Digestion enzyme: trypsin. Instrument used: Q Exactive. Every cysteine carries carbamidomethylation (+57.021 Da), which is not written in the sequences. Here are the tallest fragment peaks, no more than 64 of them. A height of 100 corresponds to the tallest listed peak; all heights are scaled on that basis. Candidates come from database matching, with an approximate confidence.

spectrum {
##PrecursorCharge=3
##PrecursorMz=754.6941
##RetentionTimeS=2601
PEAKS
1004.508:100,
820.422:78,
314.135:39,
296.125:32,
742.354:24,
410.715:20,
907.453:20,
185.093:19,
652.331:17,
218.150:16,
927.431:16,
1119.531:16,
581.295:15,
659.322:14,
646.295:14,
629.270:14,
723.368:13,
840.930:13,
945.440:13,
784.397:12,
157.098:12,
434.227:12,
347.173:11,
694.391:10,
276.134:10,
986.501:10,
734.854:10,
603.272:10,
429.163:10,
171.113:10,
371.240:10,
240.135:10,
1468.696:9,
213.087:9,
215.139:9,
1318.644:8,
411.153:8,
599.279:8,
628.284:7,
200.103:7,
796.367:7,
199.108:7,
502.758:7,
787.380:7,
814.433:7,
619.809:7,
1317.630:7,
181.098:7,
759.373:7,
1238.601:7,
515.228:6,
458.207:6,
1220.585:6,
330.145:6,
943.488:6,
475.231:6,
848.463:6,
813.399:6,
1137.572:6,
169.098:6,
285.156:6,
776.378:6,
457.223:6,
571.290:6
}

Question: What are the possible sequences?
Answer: QAFQGNLADPTDPSPAAFTDAK
P(correct): 99%

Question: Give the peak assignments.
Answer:
| m/z | ion |
|---|---|
| 157.098 | int. PS-CO |
| 169.098 | int. PA |
| 171.113 | int. PT-CO |
| 181.098 | int. PT-H2O |
| 185.093 | int. PS |
| 199.108 | int. PT |
| 200.103 | b2 |
| 213.087 | int. DP |
| 218.150 | y2 |
| 240.135 | int. PAA |
| 276.134 | int. FQ |
| 285.156 | int. GNL |
| 296.125 | int. DPT-H2O |
| 314.135 | int. DPT |
| 330.145 | b3-NH3 |
| 347.173 | b3 |
| 410.715 | y8²⁺ |
| 429.163 | int. DPTD |
| 434.227 | y4 |
| 457.223 | b4-H2O |
| 458.207 | b4-NH3 |
| 475.231 | b4 |
| 502.758 | y10²⁺ |
| 515.228 | b5-NH3 |
| 571.290 | int. PSPAAF |
| 581.295 | y5 |
| 628.284 | b6-H2O |
| 629.270 | b6-NH3 |
| 646.295 | b6 |
| 652.331 | y6 |
| 659.322 | y13²⁺ |
| 723.368 | y7 |
| 742.354 | b7-NH3 |
| 759.373 | b7 |
| 813.399 | b8-NH3 |
| 820.422 | y8 |
| 907.453 | y9 |
| 927.431 | b9-H2O |
| 945.440 | b9 |
| 986.501 | y10-H2O |
| 1004.508 | y10 |
| 1119.531 | y11 |
| 1220.585 | y12 |
| 1317.630 | y13 |
| 1318.644 | y13 M+1 |

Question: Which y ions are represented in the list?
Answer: y2, y4, y5, y6, y7, y8, y9, y10, y11, y12 and y13.